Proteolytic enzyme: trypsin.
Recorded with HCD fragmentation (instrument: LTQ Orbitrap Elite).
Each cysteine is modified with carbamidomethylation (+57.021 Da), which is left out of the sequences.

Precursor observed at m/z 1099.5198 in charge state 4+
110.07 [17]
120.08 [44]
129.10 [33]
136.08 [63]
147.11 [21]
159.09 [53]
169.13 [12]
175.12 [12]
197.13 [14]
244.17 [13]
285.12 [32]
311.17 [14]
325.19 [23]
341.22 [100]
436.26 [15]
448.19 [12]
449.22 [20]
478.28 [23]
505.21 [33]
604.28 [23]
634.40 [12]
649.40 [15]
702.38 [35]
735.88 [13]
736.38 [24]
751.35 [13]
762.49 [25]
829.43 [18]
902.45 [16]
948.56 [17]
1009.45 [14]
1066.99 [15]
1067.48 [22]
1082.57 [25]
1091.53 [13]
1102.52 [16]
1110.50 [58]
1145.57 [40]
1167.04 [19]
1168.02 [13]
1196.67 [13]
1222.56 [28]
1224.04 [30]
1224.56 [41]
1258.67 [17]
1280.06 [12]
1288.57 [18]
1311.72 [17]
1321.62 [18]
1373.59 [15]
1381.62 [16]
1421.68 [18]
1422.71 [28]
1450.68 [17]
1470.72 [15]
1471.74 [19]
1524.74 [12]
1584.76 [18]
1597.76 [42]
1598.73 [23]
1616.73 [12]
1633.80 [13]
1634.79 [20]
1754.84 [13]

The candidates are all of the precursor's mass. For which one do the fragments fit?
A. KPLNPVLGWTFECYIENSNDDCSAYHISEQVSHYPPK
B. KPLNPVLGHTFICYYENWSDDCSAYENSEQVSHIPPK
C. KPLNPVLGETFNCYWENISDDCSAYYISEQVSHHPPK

Option C: KPLNPVLGETFNCYWENISDDCSAYYISEQVSHHPPK.

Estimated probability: 99%
Identified fragments:
H immonium 110.07
F immonium 120.08
y1-H2O+ 129.10
Y immonium 136.08
y1+ 147.11
W immonium 159.09
internal PV-CO 169.13
internal PV 197.13
y2+ 244.17
internal NPV 311.17
internal PLN 325.19
y3+ 341.22
b4-NH3+ 436.26
y4+ 478.28
b6+ 649.40
y6+ 702.38
b13++ 735.88
b7+ 762.49
b9+ 948.56
y17++ 1009.45
y18++ 1066.99
y36++++ 1067.48
y19++ 1110.50
y10+ 1145.57
y20++ 1167.04
b11+ 1196.67
y21++ 1224.04
y11+ 1258.67
y22-NH3++ 1280.06
y22++ 1288.57
y23++ 1381.62
b13+ 1470.72
y13+ 1584.76
b27-H2O++ 1616.73
b14+ 1633.80
b14+ iso1 1634.79